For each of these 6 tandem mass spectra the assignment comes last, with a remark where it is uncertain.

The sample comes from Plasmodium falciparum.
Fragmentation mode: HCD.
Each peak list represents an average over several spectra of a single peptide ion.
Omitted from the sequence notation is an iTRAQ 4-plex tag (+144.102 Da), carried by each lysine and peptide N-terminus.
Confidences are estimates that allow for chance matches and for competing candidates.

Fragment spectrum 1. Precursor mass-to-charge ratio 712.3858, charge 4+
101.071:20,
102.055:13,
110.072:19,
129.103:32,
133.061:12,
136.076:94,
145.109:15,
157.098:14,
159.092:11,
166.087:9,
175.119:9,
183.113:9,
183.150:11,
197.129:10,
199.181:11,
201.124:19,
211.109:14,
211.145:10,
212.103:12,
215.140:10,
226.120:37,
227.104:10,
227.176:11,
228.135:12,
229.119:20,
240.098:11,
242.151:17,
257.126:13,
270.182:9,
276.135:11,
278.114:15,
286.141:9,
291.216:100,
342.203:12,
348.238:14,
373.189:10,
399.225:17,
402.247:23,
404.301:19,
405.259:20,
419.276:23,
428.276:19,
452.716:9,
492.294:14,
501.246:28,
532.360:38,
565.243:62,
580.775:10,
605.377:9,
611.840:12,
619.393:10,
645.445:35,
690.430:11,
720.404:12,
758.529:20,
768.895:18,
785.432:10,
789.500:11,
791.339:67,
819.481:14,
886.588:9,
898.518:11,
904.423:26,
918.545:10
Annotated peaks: 291.216 y1 | 791.339 b6 | 565.243 b4 | 532.360 y3 | 645.445 y4 | 501.246 b4-64 | 904.423 b7 | 419.276 y2 | 402.247 y2-17 | 101.071 imm(Q) | 758.529 y5 | 145.109 intact tag | 102.055 imm(E) | 373.189 internal PQF | 886.588 y6
Best hit: SM[Oxidation]ADPEIQQIISDPQFQIILQK - strong, 90%
Elemental formula: C121[13C]6H208N30[15N]2O39S; Cleavages seen: 9 of 21; From protein: Hsp70-Hsp90 organising protein (HOP, Q8ILC1); Taxon: Plasmodium falciparum; Stretches of unproven order: S1-D4, P5-E6, Q8-F16

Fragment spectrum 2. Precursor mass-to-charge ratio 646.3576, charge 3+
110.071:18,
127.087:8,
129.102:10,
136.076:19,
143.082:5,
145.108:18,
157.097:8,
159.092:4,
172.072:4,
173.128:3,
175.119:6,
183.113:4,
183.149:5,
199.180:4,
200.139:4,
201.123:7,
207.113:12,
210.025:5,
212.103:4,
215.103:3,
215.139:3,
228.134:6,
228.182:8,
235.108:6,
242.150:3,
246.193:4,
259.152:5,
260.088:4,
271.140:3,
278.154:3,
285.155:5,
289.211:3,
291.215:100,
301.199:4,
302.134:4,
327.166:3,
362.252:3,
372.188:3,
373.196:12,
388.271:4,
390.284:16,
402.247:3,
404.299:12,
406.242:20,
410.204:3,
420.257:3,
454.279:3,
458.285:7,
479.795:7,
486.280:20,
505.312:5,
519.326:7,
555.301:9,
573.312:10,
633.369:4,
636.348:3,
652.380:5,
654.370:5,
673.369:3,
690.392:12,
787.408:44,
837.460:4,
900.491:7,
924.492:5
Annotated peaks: 291.215 y1 | 787.408 b6 | 486.280 b3 | 406.242 y2 | 145.108 intact tag | 373.196 b2 | 690.392 y5 | 207.113 internal SF-28 | 573.312 b4 | 555.301 b4-18 | 458.285 a3 | 201.123 internal IS | 900.491 b7 | 519.326 y3 | 235.108 internal SF | 228.134 internal NI | 924.492 y7 | 259.152 b1 | 654.370 b5-18 | 285.155 internal GNI | 633.369 y4 | 200.139 internal NI-28 | 183.113 internal IS-18 | 302.134 internal SVD | 837.460 y6 | 172.072 internal GN | 215.103 internal VD | 673.369 y5-17 | 173.128 internal IS-28
Best hit: NNISVDIISFGNIDK - very strong, 99%
Elemental formula: C80[13C]6H141N21[15N]2O27; Cleavages seen: 13 of 14; Stretches of unproven order: V5-D6

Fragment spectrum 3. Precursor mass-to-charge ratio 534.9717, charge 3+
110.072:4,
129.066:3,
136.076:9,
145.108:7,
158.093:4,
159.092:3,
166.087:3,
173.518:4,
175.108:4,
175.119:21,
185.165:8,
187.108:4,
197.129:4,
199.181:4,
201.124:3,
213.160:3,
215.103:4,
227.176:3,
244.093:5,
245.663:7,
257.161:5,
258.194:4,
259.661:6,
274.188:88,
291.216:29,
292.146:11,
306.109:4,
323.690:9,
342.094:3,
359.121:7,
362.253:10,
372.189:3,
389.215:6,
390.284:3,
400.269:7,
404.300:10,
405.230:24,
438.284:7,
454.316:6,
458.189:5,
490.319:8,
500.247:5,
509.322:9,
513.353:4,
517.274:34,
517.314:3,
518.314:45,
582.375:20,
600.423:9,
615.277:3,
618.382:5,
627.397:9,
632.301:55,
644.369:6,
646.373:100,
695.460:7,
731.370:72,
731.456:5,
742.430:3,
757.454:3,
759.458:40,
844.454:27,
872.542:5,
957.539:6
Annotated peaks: 646.373 b4 | 274.188 y2 | 731.370 y6 | 632.301 y5 | 518.314 b3 | 759.458 b5 | 517.274 y4 | 844.454 y7 | 405.230 b2 | 175.119 y1 | 582.375 b4-64 | 292.146 b1 | 185.165 internal LV-28 | 490.319 a3 | 359.121 internal DQD | 695.460 b5-64 | 145.108 intact tag | 957.539 y8 | 389.215 y3 | 454.316 b3-64 | 244.093 internal DQ | 500.247 y4-17 | 872.542 b6 | 618.382 a4 | 458.189 internal VDQD | 257.161 y2-17 | 731.456 a5 | 199.181 internal LL-28 | 158.093 y1-17 | 215.103 internal VD | 187.108 internal VD-28 | 615.277 y5-17 | 213.160 internal LV | 227.176 internal LL | 372.189 y3-17 | 742.430 b5-17
Best hit: M[Oxidation]LLQILVDQDVR - very strong, 99%
Elemental formula: C67[13C]3H123N18[15N]O21S; Cleavages seen: 11 of 11; Stretches of unproven order: none

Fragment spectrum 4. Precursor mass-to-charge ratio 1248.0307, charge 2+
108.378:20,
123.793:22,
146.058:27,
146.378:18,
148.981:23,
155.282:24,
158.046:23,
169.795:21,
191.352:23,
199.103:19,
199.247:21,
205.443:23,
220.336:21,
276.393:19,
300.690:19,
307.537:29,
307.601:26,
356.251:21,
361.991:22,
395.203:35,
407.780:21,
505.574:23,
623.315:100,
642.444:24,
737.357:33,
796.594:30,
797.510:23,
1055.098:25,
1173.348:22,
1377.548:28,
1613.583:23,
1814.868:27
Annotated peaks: 623.315 b4 | 395.203 b2 | 737.357 b5
Best hit: SYLDNNEENSEQM[Oxidation]NDNM[Oxidation]K - weak, 60%

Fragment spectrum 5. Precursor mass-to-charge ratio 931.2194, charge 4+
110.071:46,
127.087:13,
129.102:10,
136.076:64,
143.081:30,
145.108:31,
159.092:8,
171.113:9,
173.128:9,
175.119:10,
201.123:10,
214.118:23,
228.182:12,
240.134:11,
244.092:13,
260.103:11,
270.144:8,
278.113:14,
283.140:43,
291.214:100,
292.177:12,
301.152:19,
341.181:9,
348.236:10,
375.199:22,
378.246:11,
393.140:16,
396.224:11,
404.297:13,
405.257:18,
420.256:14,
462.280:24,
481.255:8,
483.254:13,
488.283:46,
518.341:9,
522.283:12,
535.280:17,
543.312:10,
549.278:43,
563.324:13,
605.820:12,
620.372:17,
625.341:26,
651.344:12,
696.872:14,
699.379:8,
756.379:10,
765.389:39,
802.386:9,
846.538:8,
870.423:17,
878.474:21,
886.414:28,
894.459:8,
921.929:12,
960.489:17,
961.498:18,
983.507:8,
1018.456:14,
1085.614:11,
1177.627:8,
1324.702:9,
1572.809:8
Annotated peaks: 291.214 y1 | 110.071 imm(H) | 488.283 b3 | 549.278 b8^2+ | 145.108 intact tag | 886.414 y13^2+ | 375.199 b2 | 961.498 b7 isotope | 960.489 b7 | 696.872 b11-18^2+ | 244.092 internal AGD | 921.929 y14^2+ | 605.820 b9^2+ | 378.246 y2 | 1085.614 y7 | 543.312 y7^2+ | 699.379 b5
Best hit: TEIPNFNHLLSIIAGDAPEDDDDSKNSFSK - strong, 90%
Elemental formula: C154[13C]9H253N40[15N]3O56; Cleavages seen: 11 of 29; Stretches of unproven order: T1-E2, P4-N5, F6-N7, L10-D16, P18-D23, S24-F28

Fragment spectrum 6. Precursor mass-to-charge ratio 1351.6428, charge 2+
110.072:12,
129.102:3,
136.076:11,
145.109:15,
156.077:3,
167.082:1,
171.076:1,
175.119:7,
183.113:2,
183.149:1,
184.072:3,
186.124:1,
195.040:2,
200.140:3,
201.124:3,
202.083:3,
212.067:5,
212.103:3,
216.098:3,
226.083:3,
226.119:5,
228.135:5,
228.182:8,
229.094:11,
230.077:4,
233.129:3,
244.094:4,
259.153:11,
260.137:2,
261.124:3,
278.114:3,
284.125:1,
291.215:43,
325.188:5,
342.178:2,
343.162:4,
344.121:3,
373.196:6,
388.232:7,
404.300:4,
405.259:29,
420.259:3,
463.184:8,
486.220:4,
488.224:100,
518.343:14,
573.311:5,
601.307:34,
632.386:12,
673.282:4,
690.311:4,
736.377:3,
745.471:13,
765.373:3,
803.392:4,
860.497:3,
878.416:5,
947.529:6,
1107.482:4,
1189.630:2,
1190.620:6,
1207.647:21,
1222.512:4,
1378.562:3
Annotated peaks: 488.224 b3 | 291.215 y1 | 601.307 b4 | 405.259 y2 | 1207.647 y9 | 145.109 intact tag | 518.343 y3 | 745.471 y5 | 632.386 y4 | 229.094 internal NN | 259.153 b1 | 136.076 imm(Y) | 463.184 internal PYSD | 388.232 y2-17 | 373.196 b2 | 1190.620 y9-17 | 947.529 y7 | 573.311 a4 | 228.135 internal LN | 878.416 b6 | 230.077 internal ND | 690.311 internal PYSDLN | 343.162 internal NDI | 1107.482 b8 | 1222.512 b9 | 200.140 internal LN-28 | 233.129 internal PY-28 | 344.121 internal NND | 1378.562 b11-18 | 202.083 internal ND-28 | 860.497 y6 | 278.114 internal YN | 261.124 internal PY | 342.178 internal NIN | 1189.630 y9-18
Best hit: NNDIYNNDDSSVPYSDLNINK - very strong, 99%
Elemental formula: C109[13C]6H176N30[15N]2O43; Cleavages seen: 15 of 20; Stretches of unproven order: Y5-N6, N7-D8, S10-V12, P13-Y14